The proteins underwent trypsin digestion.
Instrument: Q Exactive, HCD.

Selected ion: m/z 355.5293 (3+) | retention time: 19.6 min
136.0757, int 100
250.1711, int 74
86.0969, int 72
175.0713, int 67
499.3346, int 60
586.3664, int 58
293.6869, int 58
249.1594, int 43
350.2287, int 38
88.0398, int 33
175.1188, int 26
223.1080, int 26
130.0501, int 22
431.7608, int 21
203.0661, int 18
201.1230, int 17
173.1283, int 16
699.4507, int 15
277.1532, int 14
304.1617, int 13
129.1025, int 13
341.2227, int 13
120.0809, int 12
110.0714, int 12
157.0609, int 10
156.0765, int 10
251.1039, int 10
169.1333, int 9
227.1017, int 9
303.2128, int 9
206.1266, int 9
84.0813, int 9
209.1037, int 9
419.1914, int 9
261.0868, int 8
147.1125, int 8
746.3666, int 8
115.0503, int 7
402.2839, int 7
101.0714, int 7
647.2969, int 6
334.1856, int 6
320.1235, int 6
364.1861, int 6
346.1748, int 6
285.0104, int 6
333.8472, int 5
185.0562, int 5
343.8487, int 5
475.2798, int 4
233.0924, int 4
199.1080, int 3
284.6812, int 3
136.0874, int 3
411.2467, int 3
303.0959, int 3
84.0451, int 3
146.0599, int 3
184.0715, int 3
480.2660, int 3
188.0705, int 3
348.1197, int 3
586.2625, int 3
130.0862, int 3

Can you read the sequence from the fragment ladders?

The precursor has m/z 355.5293 and charge 3+, which gives a neutral mass of 1063.566 Da.

The y ladder begins at 19.018 (water plus a proton) and is read from the C-terminus:
y1 175.1188: +156.1010 = R
y2 303.2128: +128.0940 = K
y3 402.2839: +99.0711 = V
y4 499.3346: +97.0507 = P
y5 586.3664: +87.0318 = S
y6 699.4507: +113.0843 = L/I
Taking the last y ion from MH+ leaves 365.12 = unidentified residues

So far the sequence reads <gap 365.12>LSPVKR, with masses in place of the unread parts. Read L as L or I.

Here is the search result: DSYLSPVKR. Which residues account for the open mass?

The gap of 365.12 is DSY, calculated 365.122.
The peptide's calculated mass is 1063.566 Da.

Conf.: secure, 99%
Identified fragments: 136.0757 [imm Y], 250.1711 [y4²⁺], 86.0969 [imm L/I], 175.0713 [a2], 499.3346 [y4], 586.3664 [y5], 293.6869 [y5²⁺], 249.1594 [internal YL-CO], 350.2287 [y6²⁺], 88.0398 [a1], 175.1188 [y1], 223.1080 [internal SY-CO], 431.7608 [y7²⁺], 203.0661 [b2], 201.1230 [internal LS], 173.1283 [internal LS-CO], 699.4507 [y6], 277.1532 [internal YL], 341.2227 [y6-H2O²⁺], 251.1039 [internal SY], 303.2128 [y2], 84.0813 [imm K-NH3], 402.2839 [y3], 364.1861 [internal SYL], 346.1748 [internal SYL-H2O], 185.0562 [b2-H2O], 475.2798 [y8²⁺], 233.0924 [internal SY-H2O], 284.6812 [y5-H2O²⁺], 348.1197 [b3-H2O]